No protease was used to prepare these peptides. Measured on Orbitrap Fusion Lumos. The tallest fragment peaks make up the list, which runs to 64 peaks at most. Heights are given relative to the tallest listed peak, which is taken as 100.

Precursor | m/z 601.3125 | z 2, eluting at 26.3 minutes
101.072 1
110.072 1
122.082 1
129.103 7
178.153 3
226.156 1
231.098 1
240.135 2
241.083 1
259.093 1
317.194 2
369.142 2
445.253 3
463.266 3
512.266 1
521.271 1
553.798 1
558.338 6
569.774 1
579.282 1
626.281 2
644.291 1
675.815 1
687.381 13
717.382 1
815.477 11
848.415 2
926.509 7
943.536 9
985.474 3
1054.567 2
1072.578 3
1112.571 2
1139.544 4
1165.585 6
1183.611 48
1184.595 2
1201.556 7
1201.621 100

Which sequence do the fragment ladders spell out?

The neutral mass of the precursor (m/z 601.3125, 2+) is 1200.610 Da.

From a start of water plus a proton (19.018), the y ions read from the C-terminal end:
y(n) 317.194: +298.176 = an unread stretch
y(n) 445.253: +128.059 = Q
y(n) 558.338: +113.085 = L/I
y(n) 687.381: +129.043 = E
y(n) 815.477: +128.096 = K
y(n) 943.536: +128.059 = Q
y(n) 1072.578: +129.042 = E
End of the y ladder to MH+: 129.04 = E

From the N-terminus, the b series, with one proton (1.007) as its origin:
b2 259.093: +258.086 = a mass that would fit E + E
b(n) 644.291: +385.198 = an unread stretch
b(n) 1112.571: +468.280 = an unread stretch
From the last b ion up to MH+ less water: 71.04 = A

b 1112.571 plus y 317.194 differs from the neutral mass plus two protons by 227.14 = possibly A + R, or L/I + N, or Q + V (order not shown)

From these steps alone: EEQKELQ[gap 227.14]A. I and L are not distinguished.

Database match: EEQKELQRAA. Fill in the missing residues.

227.14: RA, 227.138 by calculation
Peptide mass: 1200.610 Da (calculated).

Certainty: confident, 99%
Annotation: [(101.072, "Imm-Q"), (231.098, "a2"), (241.083, "b2-H2O"), (259.093, "b2"), (317.194, "y3"), (369.142, "b3-H2O"), (445.253, "y4"), (463.266, "y8-H2O++"), (512.266, "b8-H2O++"), (521.271, "b8++"), (558.338, "y5"), (626.281, "b5-H2O"), (644.291, "b5"), (687.381, "y6"), (815.477, "y7"), (926.509, "y8-NH3"), (943.536, "y8"), (1054.567, "y9-H2O"), (1072.578, "y9"), (1112.571, "b9"), (1201.621, "prec")]